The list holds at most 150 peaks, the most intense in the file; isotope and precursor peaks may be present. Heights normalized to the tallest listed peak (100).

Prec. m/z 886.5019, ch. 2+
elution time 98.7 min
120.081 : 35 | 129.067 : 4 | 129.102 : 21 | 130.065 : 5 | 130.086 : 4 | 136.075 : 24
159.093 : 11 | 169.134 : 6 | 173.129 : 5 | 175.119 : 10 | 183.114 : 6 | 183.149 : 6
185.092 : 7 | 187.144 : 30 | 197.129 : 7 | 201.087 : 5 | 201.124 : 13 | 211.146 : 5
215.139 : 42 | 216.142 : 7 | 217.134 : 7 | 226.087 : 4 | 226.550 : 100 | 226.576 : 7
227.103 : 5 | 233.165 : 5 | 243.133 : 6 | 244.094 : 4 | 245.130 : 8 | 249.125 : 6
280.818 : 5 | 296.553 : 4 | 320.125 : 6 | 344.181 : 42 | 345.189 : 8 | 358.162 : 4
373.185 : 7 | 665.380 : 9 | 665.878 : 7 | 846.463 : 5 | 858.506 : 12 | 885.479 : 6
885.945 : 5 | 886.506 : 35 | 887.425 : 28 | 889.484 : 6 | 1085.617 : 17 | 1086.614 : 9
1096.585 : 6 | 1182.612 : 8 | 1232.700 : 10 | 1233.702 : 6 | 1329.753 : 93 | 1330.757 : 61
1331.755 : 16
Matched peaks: y1 +R 175.119, y7 858.506, y11 1232.700, y12 +P 1329.753, y12^2 665.380, b2 +TL 215.139, b3 +E 344.181, b2-18 197.129, a2 187.144, precursor^2 886.506, internal-GA 129.067, internal-LS-28 173.129, internal-LS-18 183.114, internal-LS 201.124, internal-PF-28 217.134, internal-LE 243.133, internal-PF 245.130, internal-PFGA 373.185, F immonium 120.081, b2 13C 216.142, y12^2 13C 665.878, y11 13C 1233.702, y12 13C 1330.757, y12 13C2 1331.755
Assignment: TLEVPFGAVLEQLSLR - 0.90
Modified residues: none; Formula: C81H134N20O24; Calculated monoisotopic mass: 1770.9880 Da; Precursor error: +0.7 ppm; Matched intensity: 58%; Cleavages seen: 6 of 15; Measured neutral mass: 1770.989 Da; Stretches of unproven order: T1-L2, F6-V9, L10-L15

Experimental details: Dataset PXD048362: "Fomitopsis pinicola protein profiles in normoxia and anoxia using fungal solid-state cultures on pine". The sample was prepared from Fomitopsis pinicola. The proteins underwent trypsin digestion. Recorded on Orbitrap Exploris 480.